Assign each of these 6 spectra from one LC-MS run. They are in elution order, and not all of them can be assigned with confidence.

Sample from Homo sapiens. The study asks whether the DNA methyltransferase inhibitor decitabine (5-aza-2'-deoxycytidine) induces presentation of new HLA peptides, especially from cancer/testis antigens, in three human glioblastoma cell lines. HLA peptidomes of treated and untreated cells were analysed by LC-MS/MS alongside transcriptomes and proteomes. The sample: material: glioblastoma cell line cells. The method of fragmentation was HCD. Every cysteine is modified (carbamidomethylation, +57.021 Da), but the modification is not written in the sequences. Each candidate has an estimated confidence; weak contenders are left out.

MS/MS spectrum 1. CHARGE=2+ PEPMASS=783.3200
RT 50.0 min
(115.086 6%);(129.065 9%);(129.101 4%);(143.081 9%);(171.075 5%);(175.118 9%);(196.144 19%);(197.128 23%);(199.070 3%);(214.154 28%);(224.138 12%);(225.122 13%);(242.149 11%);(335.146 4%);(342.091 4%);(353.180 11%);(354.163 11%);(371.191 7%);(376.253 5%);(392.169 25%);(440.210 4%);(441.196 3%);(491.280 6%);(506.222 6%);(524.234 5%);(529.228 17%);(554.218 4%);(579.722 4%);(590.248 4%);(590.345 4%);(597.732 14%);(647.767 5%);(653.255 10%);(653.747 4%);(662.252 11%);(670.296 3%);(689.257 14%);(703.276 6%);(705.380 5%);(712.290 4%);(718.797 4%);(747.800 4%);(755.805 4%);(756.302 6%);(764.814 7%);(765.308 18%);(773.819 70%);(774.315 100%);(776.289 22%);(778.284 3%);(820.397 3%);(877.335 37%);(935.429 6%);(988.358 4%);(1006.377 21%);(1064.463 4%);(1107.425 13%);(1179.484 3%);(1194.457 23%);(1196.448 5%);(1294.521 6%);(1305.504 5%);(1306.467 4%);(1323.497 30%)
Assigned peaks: {"y1 +R": 175.118, "y2 +C": 335.146, "y3 +G": 392.169, "y4 +H": 529.228, "y5 +C": 689.257, "y6 +S": 776.289, "y7 +T": 877.335, "y8 +E": 1006.377, "y9 +T": 1107.425, "y9++": 554.218, "y10 +S": 1194.457, "y10++": 597.732, "y11 +E": 1323.497, "y11++": 662.252, "y12++ +I": 718.797, "b2 +QI": 242.149, "b3 +E": 371.191, "y8-H2O": 988.358, "y11-NH3": 1306.467, "b2-H2O": 224.138, "b2-NH3": 225.122, "b3-H2O": 353.180, "b3-NH3": 354.163, "b4-H2O": 440.210, "b4-NH3": 441.196, "b6-H2O": 670.296, "a2": 214.154, "p-H2O++": 773.819, "p-NH3++": 774.315}
Interpretation: QIESTETSCHGCR isolated at M+1
Reliability: very likely
Elemental formula: C59H97N21O25S2 | Residues whose order the peaks leave open: none

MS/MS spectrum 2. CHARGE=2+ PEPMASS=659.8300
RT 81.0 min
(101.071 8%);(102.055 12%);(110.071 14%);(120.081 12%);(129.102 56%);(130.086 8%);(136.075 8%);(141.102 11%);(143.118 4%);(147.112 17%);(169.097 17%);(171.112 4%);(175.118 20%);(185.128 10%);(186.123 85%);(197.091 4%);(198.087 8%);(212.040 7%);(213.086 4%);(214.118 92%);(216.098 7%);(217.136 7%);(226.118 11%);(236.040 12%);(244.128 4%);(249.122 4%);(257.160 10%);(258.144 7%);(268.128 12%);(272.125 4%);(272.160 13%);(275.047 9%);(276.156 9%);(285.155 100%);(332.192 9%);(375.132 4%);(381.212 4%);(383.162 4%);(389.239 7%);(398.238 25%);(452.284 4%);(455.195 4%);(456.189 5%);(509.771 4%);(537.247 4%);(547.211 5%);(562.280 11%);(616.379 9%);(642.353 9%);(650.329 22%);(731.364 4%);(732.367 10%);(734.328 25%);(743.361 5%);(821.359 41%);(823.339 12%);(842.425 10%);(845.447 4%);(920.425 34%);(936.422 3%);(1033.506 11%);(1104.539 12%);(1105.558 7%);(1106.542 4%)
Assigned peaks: {"y1 +K": 147.112, "y3 +NA": 332.192, "y5 +TE": 562.280, "y7 +GD": 734.328, "y8 +S": 821.359, "y9 +V": 920.425, "y10 +L": 1033.506, "y11 +A": 1104.539, "b2 +NV": 214.118, "b3 +A": 285.155, "b4 +L": 398.238, "y1-H2O": 129.102, "y1-NH3": 130.086, "b2-NH3": 197.091, "b3-NH3": 268.128, "b4-NH3": 381.212, "a2": 186.123, "a3": 257.160, "p-H2O++": 650.329, "int VA-CO": 143.118, "int VA": 171.112, "int AL": 185.128, "int VSG-H2O": 226.118, "int VSG": 244.128, "imm. E": 102.055}
Interpretation: NVALVSGDTENAK isolated at M+1
Reliability: very likely
Elemental formula: C54H92N16O22 | Residues whose order the peaks leave open: N1-V2, G7-D8, T9-E10, N11-A12

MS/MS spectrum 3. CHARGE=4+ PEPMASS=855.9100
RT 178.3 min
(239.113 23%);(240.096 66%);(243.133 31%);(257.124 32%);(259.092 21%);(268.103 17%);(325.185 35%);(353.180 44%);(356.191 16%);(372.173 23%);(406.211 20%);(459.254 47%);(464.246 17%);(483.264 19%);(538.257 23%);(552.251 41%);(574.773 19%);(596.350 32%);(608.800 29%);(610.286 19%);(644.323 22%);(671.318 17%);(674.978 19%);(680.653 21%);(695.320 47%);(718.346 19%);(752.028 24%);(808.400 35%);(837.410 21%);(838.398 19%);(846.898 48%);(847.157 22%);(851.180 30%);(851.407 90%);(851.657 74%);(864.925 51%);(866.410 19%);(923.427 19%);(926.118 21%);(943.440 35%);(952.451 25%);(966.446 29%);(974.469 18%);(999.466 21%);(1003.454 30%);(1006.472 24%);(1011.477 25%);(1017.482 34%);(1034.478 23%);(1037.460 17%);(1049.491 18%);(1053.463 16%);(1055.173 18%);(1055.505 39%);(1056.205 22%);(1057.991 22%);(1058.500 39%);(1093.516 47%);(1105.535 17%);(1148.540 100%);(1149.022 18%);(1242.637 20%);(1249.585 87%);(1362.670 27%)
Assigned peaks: {"y3 +MQK": 406.211, "y6 +SMA": 695.320, "y7 +L": 808.400, "y8 +D": 923.427, "y10 +PQ": 1148.540, "y10++": 574.773, "y11 +T": 1249.585, "y12 +I": 1362.670, "y17++": 943.440, "y19++ +TQ": 1057.991, "y20++ +A": 1093.516, "y26+++": 974.469, "y27+++ +E": 1017.482, "y28+++ +I": 1055.173, "b2 +QQ": 257.124, "y19-NH3++": 1049.491, "b2-H2O": 239.113, "b2-NH3": 240.096, "b3-NH3": 353.180, "b5-H2O": 610.286, "b8-H2O": 966.446, "b9-H2O++": 552.251, "b10-H2O++": 608.800, "b11-H2O++": 644.323, "p-NH3++++": 851.407, "int IE": 243.133, "int EE": 259.092, "int IEE": 372.173, "p-NH3++++ isotope": 851.657, "y28+++ isotope": 1055.505, "y19++ isotope": 1058.500}
Interpretation: QQIEELENHLATQANNSHITPQDLSMAMQK isolated at M+1
Reliability: very likely
Elemental formula: C142H231N43O51S2 | Residues whose order the peaks leave open: E5-L10, T12-Q13, A14-H18, P21-Q22, S25-A27, M28-K30

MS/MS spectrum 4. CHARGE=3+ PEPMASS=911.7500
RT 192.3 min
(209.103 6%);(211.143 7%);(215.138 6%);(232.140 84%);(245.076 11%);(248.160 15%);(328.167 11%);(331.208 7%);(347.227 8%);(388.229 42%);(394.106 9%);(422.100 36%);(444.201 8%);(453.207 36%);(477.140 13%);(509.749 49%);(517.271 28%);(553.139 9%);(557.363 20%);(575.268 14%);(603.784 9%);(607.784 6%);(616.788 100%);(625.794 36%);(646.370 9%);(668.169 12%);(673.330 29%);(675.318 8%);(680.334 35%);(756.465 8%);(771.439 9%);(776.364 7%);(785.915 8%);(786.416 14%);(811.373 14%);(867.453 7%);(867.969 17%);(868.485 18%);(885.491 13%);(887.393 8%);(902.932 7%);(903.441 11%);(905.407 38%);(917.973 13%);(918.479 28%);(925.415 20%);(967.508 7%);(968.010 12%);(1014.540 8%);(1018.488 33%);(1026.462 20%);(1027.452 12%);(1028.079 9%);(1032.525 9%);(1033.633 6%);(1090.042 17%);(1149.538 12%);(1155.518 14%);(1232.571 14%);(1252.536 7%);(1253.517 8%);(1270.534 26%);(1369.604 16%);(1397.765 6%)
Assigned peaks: {"y2 +GR": 232.140, "y3 +V": 331.208, "y4 +G": 388.229, "y5 +E": 517.271, "y6 +Y": 680.334, "y7 +M": 811.373, "y8 +N": 925.415, "y9 +T": 1026.462, "y11 +DE": 1270.534, "y12 +V": 1369.604, "b2 +HA": 209.103, "b6": 675.318, "b7 +T": 776.364, "b8 +E": 905.407, "b8++": 453.207, "b9 +I": 1018.488, "b9++": 509.749, "b10 +M": 1149.538, "b10++": 575.268, "b11++ +T": 625.794, "y11-NH3": 1253.517, "b8-H2O": 887.393, "b8-H2O++": 444.201, "b11-H2O": 1232.571, "b11-H2O++": 616.788, "b12-H2O++": 673.330, "int LT": 215.138, "int DE": 245.076}
Interpretation: HAHLTDTEIMTLVDETNMYEGVGR isolated at M+1
Reliability: very likely
Elemental formula: C115H182N32O41S2 | Residues whose order the peaks leave open: H1-A2, H3-D6, D14-E15, G23-R24

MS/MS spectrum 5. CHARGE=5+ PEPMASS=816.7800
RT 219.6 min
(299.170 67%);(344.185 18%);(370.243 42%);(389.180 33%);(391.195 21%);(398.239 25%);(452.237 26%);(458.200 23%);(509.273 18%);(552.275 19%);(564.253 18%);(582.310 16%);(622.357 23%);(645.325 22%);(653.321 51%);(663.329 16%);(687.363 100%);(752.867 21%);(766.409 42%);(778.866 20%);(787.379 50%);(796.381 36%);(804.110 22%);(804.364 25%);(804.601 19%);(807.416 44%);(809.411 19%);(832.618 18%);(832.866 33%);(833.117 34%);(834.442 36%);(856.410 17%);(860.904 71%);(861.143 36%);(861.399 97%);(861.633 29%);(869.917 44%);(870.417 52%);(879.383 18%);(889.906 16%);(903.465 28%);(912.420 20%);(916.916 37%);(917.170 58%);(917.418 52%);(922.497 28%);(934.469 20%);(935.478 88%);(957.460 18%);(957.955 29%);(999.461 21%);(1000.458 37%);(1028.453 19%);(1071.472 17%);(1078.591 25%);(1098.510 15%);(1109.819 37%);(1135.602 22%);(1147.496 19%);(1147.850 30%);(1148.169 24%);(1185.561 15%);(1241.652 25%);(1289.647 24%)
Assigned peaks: {"y6": 552.275, "y7 +T": 653.321, "y8 +L": 766.409, "y9 +H": 903.465, "y9++": 452.237, "y11++ +FL": 582.310, "y18++": 1028.453, "y24+++": 879.383, "y25+++ +V": 912.420, "y28+++ +GGF": 999.461, "y30+++ +TD": 1071.472, "y31+++ +D": 1109.819, "y32+++ +L": 1147.496, "b3 +LAN": 299.170, "b4 +V": 398.239, "b5-H2O": 509.273, "b6-H2O": 622.357, "a4": 370.243}
Interpretation: LANVQ[+0.9840]LLDTDGGFVHSDGAISCHDMFDFLHLTGGGYAK
Reliability: likely
Next best: LANVQLLDTDGGFVHSDGAISCHDMFDFLHLTGGGYAK isolated at M+1 (long shot)
Either deamidation, or the instrument picked a heavier isotope.

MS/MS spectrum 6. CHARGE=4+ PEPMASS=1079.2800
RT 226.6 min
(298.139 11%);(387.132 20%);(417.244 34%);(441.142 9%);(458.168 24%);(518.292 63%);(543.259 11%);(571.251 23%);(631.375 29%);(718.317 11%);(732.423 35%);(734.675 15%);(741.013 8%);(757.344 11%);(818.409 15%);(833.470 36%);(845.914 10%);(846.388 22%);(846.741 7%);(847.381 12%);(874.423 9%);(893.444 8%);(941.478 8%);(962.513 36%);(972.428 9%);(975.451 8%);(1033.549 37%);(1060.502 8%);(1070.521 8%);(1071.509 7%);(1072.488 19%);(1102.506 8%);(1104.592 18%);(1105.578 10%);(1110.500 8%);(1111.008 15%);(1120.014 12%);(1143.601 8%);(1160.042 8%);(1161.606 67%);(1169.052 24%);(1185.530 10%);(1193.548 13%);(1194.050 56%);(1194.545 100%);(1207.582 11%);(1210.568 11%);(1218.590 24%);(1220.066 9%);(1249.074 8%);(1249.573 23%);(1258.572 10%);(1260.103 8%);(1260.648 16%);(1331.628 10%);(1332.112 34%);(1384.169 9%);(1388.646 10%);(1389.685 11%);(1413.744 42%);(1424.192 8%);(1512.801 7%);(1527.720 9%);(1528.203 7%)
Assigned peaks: {"y3 +ELR": 417.244, "y4 +T": 518.292, "y5 +L": 631.375, "y6 +T": 732.423, "y7 +T": 833.470, "y8 +E": 962.513, "y9 +A": 1033.549, "y10 +A": 1104.592, "y11 +G": 1161.606, "b6": 757.344, "b13++": 845.914, "b19++": 1169.052, "b20++ +V": 1218.590, "y11-H2O": 1143.601, "b18-H2O++": 1110.500, "b18-NH3++": 1111.008, "b19-H2O++": 1160.042, "b21-H2O++": 1260.103}
Interpretation: NREELDKYWSQQIEESTTVVTTQSAEVGAAETTLTELR isolated at M+1
Reliability: very likely
Elemental formula: C183H294N50O70 | Residues whose order the peaks leave open: N1-D6, K7-I13, E14-V19, T21-V27, E36-R38